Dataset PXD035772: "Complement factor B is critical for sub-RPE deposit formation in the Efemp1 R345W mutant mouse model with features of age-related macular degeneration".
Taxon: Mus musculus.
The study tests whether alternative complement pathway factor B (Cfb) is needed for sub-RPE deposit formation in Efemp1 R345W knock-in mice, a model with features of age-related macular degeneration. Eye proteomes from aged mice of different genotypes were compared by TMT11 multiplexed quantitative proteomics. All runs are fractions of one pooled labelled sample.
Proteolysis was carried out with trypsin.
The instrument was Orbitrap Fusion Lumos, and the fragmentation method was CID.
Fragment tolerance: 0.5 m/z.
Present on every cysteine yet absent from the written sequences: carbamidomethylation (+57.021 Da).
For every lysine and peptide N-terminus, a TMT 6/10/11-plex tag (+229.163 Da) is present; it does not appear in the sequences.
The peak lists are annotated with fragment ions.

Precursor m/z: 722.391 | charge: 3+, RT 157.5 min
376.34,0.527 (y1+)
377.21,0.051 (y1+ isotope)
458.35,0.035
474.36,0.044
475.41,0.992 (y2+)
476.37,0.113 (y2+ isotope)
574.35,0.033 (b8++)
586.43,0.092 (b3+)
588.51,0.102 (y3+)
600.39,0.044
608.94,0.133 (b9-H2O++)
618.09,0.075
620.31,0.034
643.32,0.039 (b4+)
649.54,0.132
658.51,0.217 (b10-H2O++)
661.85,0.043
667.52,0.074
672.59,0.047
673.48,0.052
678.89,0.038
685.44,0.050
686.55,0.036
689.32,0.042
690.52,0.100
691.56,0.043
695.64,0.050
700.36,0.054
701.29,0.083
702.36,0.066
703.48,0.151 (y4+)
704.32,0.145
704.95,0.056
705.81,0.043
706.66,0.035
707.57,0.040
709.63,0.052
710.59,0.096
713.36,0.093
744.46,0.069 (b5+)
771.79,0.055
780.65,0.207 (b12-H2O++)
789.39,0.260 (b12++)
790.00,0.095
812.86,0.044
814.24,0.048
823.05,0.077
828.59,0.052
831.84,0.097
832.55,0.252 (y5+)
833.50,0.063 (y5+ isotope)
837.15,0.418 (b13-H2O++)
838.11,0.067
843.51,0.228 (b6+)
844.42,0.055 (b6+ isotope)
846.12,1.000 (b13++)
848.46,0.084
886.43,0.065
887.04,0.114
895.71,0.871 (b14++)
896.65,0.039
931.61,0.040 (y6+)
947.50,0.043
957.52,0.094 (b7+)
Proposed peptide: NNQGTVNW[Trp->Kynurenin]SVEDIVK
Estimated probability: 90%
Modified residues: oxidation to kynurenine on W8 | Theoretical neutral mass: 2164.1530 Da | Matched intensity: 70% | Backbone bonds with an ion: 12 of 14 | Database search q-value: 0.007 | Protein's organism: Mus musculus | Order not shown by the fragments: N1-Q3